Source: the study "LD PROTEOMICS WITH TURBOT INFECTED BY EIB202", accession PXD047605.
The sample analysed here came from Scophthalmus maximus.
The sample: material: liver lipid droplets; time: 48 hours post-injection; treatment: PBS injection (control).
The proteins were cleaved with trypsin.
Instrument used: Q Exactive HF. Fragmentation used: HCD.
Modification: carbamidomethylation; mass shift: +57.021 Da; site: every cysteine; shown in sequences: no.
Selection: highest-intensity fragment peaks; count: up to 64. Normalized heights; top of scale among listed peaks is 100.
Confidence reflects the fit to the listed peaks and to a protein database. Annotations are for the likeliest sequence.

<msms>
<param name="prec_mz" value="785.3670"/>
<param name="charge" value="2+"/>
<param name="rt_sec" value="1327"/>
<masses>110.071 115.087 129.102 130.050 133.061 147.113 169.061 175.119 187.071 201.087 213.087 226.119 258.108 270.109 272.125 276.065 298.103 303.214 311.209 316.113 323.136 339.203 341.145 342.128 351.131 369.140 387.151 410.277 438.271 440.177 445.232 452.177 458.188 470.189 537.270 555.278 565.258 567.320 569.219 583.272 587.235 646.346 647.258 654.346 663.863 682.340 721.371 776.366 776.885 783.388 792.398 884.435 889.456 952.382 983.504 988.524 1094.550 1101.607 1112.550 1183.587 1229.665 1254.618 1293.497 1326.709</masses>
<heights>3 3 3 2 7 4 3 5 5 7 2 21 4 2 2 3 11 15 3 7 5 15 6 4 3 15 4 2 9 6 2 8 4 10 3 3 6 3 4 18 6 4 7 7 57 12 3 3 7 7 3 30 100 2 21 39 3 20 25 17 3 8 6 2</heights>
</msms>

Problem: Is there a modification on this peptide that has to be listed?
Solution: Negative.

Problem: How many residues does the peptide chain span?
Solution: It has 15 residues.

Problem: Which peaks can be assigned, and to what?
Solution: 884.435 -> y8+, 1112.550 -> y10+, 983.504 -> y9+, 1183.587 -> y11+, 369.140 -> b4-H2O+, 298.103 -> b3-H2O+, 1254.618 -> y12+, 316.113 -> b3+, 654.346 -> y6+, 783.388 -> y7+, 440.177 -> b5-H2O+, 587.235 -> b6+, 187.071 -> b2+, 569.219 -> b6-H2O+, 258.108 -> GEA internal, 458.188 -> b5+, 147.113 -> y1+, 387.151 -> b4+, 776.366 -> parent-H2O++, 169.061 -> b2-H2O+, 129.102 -> y1-H2O+, 272.125 -> EAA internal

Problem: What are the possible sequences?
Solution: EGEAAEVTESSGYLK - 99%
Likely co-fragmented peptide: EDPQIVPCTIDKR/2 at m/z 785.90, with 175.119 -> y1+, 303.214 -> y2+, 342.128 -> b3+, 470.189 -> b4+, 583.272 -> b5+, 682.340 -> b6+, 792.398 -> y6+, 889.456 -> y7+, 988.524 -> y8+, 1101.607 -> y9+, 1229.665 -> y10+